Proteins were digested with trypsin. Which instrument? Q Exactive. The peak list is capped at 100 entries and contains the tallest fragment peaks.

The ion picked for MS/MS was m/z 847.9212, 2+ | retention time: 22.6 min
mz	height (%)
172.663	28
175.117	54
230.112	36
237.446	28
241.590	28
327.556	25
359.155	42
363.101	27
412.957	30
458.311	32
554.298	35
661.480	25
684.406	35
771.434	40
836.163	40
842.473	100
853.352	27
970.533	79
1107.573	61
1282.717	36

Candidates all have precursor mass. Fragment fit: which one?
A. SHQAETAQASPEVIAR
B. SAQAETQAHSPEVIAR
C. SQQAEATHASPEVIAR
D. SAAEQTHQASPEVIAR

D, which is SAAEQTHQASPEVIAR.

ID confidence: 0.99
Peak assignments: 175.117: y1 | 230.112: b3 | 359.155: b4 | 458.311: y4 | 554.298: y10++ | 684.406: y6 | 771.434: y7 | 842.473: y8 | 970.533: y9 | 1107.573: y10